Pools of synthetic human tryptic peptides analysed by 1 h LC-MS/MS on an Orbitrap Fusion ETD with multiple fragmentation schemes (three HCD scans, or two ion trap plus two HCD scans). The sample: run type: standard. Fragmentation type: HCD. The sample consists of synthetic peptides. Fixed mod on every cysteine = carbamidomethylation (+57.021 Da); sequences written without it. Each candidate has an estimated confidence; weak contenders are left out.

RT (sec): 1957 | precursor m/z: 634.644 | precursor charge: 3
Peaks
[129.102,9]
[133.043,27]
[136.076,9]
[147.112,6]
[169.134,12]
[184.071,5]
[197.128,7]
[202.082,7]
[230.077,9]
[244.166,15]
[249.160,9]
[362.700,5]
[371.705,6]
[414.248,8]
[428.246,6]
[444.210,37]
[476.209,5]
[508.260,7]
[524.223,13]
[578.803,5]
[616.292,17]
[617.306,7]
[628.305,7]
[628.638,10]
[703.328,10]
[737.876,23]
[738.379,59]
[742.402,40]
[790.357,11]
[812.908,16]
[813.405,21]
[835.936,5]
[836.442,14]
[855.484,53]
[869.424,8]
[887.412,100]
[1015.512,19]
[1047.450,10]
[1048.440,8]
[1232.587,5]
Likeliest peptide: QRWISALCPSSPQEDK
Estimated probability: 0.90
Modified residues: only the fixed ones
Matched intensity: 59%
Cleavages seen: 7 of 15
Order not shown by the fragments: Q1-A6, P12-D15
Peak labels: 129.10 -> y1-H2O; 133.04 -> imm(C(cam)); 147.11 -> y1; 362.70 -> b6-H2O++; 371.71 -> b6++; 428.25 -> b7++; 444.21 -> y8++; 508.26 -> b8++; 524.22 -> y9++; 616.29 -> y5; 628.64 -> precursor-H2O+++; 703.33 -> y6; 742.40 -> b6; 790.36 -> y7; 855.48 -> b7; 887.41 -> y8; 1015.51 -> b8; 1047.45 -> y9